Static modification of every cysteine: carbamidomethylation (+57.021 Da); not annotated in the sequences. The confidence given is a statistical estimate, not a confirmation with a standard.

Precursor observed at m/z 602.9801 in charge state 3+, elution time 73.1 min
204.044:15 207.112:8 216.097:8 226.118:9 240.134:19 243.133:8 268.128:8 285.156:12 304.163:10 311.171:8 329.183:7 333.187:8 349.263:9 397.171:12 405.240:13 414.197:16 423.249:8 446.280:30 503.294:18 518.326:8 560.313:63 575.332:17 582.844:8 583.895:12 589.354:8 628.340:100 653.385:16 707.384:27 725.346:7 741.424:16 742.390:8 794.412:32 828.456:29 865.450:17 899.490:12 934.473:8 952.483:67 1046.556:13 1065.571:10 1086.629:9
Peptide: [+43.0058]-QIEINTISASFGGLASR - 0.99
PTMs: carbamylation on the N-terminus
Chemical formula: C77H127N23O27
Calculated monoisotopic mass: 1805.9272 Da
From protein: Glutathione synthetase (GSS, P48637)
Organism: Homo sapiens
Precursor neutral mass: 1805.918 Da
Order not fixed by the main ion series: Q1-I2, I4-T6, G13-L14, A15-R17
Identified fragments:
y3	333.187
y5	503.294
y6	560.313
y7	707.384
y8	794.412
y9	865.450
y10	952.483
y11	1065.571
b2	285.156
b3	414.197
y10-H2O	934.473
b2-NH3	268.128
b3-NH3	397.171
b6-NH3	725.346
int. NT	216.097
int. IE	243.133
int. INT-H2O	311.171
int. INT	329.183

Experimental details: Derived from Homo sapiens. Recorded for this sample: strain: BT-474; material: cultured breast cancer cells; extract: full proteome, hydrophilic strong anion exchange fractionation; fraction: 6. The peptides result from digestion with trypsin. The experiment used HCD for fragmentation.